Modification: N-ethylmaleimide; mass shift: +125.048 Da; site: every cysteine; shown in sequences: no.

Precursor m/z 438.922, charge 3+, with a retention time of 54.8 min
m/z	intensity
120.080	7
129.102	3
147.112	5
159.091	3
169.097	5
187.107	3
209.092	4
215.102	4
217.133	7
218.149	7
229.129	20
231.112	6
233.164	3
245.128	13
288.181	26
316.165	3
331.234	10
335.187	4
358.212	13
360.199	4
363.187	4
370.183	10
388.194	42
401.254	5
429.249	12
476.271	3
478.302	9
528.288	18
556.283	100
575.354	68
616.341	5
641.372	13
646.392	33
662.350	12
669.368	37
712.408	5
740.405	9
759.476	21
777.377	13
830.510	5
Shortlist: {"RGSSPALAPFLAK": "very high"}
Formula: C60H99N17O16
Theoretical neutral mass: 1313.7456 Da
Explained intensity: 85%
Bonds covered: 9 of 12
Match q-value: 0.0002
Precursor neutral mass: 1313.744 Da
Interpreted peaks: 120.080 = imm F, 129.102 = y1-H2O, 147.112 = y1, 169.097 = internal PA, 217.133 = internal PF-CO, 218.149 = y2, 245.128 = internal PF, 288.181 = y5^2, 316.165 = internal APF, 331.234 = y3, 335.187 = b7^2, 358.212 = internal PFL, 360.199 = a4, 370.183 = b4-H2O, 388.194 = b4, 429.249 = internal LAPF, 478.302 = y4, 528.288 = a6, 556.283 = b6, 575.354 = y5, 641.372 = a7, 646.392 = y6, 669.368 = b7, 712.408 = a8, 740.405 = b8, 759.476 = y7, 830.510 = y8

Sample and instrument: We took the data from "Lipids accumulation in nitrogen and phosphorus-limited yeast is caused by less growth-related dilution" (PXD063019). Species in the dataset: Yarrowia lipolytica and Rhodotorula toruloides. Recorded for this sample: strain: IFO0880; material: cells; method: label-free data-dependent acquisition, Orbitrap Fusion Lumos. Protein cleavage by trypsin. Peptide fragmentation: HCD.